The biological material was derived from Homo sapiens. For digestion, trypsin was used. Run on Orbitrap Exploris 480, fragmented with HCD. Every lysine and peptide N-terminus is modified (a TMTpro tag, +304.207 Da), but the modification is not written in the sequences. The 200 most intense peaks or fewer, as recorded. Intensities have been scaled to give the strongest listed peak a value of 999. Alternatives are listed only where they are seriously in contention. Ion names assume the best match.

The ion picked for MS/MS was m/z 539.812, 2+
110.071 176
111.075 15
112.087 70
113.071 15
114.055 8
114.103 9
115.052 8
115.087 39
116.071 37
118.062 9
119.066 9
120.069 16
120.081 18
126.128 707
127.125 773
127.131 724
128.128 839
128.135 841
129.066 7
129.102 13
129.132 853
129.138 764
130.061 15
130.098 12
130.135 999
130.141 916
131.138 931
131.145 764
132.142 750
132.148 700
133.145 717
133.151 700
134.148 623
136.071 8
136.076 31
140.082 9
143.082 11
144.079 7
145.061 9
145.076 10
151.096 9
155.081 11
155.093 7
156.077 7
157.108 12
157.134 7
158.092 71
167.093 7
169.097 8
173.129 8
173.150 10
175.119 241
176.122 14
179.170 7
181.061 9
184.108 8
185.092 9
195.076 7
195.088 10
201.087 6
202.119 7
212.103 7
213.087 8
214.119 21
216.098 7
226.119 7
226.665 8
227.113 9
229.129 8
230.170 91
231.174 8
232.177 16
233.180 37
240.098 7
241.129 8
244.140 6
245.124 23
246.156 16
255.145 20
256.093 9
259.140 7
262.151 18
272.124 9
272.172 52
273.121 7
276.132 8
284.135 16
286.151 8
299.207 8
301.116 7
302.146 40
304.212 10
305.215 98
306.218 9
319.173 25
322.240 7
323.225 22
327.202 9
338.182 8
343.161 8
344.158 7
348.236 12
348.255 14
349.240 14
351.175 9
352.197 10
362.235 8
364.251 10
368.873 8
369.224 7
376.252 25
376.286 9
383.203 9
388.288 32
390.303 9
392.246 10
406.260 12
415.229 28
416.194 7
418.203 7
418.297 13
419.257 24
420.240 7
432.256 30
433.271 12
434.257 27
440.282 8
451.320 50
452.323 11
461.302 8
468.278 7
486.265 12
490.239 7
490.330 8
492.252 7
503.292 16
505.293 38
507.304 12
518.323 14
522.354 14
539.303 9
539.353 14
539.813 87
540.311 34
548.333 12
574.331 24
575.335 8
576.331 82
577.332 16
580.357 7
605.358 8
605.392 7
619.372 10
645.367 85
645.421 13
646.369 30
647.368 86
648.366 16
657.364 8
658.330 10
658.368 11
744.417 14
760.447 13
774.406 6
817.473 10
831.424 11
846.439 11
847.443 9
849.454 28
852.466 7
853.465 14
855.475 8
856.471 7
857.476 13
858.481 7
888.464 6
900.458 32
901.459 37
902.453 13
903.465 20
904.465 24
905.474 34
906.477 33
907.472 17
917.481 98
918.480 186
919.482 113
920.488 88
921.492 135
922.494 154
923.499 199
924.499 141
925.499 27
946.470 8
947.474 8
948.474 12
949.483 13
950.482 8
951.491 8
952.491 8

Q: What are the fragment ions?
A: 130.14 (reporter ion), 131.14 (reporter ion), 130.14 (reporter ion), 129.13 (reporter ion), 128.14 (reporter ion), 128.13 (reporter ion), 127.13 (reporter ion), 131.15 (reporter ion), 129.14 (reporter ion), 132.14 (reporter ion), 127.13 (reporter ion), 133.15 (reporter ion), 126.13 (reporter ion), 132.15 (reporter ion), 133.15 (reporter ion), 134.15 (reporter ion), 175.12 (y1), 305.22 (tag ion), 539.81 (prec++), 647.37 (b4), 645.37 (y7), 576.33 (b3), 158.09 (y1-NH3), 112.09 (imm R-NH3), 302.15 (y3-NH3), 505.29 (b2), 540.31 (prec++ iso1), 432.26 (y4), 646.37 (y7 iso1), 415.23 (y4-NH3), 434.26 (b1), 319.17 (y3), 574.33 (y6), 245.12 (y2-NH3), 214.12 (AAA internal), 262.15 (y2), 577.33 (b3 iso1), 648.37 (b4 iso1), 503.29 (y5), 176.12 (y1 iso1), 760.45 (b5), 486.27 (y5-NH3), 406.26 (a1), 157.11 (y1-H2O), 548.33 (a3), 619.37 (a4), 817.47 (b6), 306.22 (tag ion iso1), 327.20 (AAAL internal), 575.34 (y6 iso1), 244.14 (y2-H2O)

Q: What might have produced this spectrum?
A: EAAALGSR (0.99)

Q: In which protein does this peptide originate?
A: V-type proton ATPase subunit G 1 (ATP6V1G1, O75348), residues 59 to 66.

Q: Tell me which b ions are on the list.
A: b1, b2, b3, b4, b5 and b6.

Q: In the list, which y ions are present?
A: y1, y2, y3, y4, y5, y6 and y7.